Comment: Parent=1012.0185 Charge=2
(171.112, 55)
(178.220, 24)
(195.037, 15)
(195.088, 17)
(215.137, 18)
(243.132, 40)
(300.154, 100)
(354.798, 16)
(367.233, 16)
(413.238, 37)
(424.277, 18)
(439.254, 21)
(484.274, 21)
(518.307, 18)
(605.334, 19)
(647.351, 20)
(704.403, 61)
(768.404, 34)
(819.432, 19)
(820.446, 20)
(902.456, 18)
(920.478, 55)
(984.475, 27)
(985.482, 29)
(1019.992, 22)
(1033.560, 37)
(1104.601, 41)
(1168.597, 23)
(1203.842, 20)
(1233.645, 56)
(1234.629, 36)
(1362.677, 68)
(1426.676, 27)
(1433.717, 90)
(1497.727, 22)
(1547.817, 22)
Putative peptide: GLELLAEEALTDVSFM[Oxidation]LR
ID confidence: 90%
Elemental formula: C89H147N21O30S; Calculated mass: 2022.0343 Da; Precursor mass error: -5.9 ppm; Share of listed intensity explained: 69%; Backbone bonds with an ion: 8 of 17; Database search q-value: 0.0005; Protein: Fumarate hydratase class I (Fjoh_0881, A5FLK6); Residues: 44-61; Taxon: Flavobacterium johnsoniae; Measured neutral mass: 2022.022 Da
Ion assignments:
(171.112, 55) [b2]
(178.220, 24) [unassigned]
(195.037, 15) [unassigned]
(195.088, 17) [unassigned]
(215.137, 18) [unassigned]
(243.132, 40) [unassigned]
(300.154, 100) [b3]
(354.798, 16) [unassigned]
(367.233, 16) [unassigned]
(413.238, 37) [b4]
(424.277, 18) [unassigned]
(439.254, 21) [unassigned]
(484.274, 21) [unassigned]
(518.307, 18) [y4-CH4SO]
(605.334, 19) [y5-CH4SO]
(647.351, 20) [unassigned]
(704.403, 61) [y6-CH4SO]
(768.404, 34) [y6]
(819.432, 19) [y7-CH4SO]
(820.446, 20) [unassigned]
(902.456, 18) [unassigned]
(920.478, 55) [y8-CH4SO]
(984.475, 27) [y8]
(985.482, 29) [y8 isotope]
(1019.992, 22) [unassigned]
(1033.560, 37) [y9-CH4SO]
(1104.601, 41) [y10-CH4SO]
(1168.597, 23) [y10]
(1203.842, 20) [unassigned]
(1233.645, 56) [y11-CH4SO]
(1234.629, 36) [unassigned]
(1362.677, 68) [y12-CH4SO]
(1426.676, 27) [y12]
(1433.717, 90) [y13-CH4SO]
(1497.727, 22) [y13]
(1547.817, 22) [unassigned]

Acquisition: Material from Flavobacterium johnsoniae UW101 was analysed. Experimental condition: strain: UW101; material: soluble fraction; extract: SDS-PAGE gel bands, trypsin digest. Digestion: trypsin. Analysis was carried out on Orbitrap Fusion Lumos.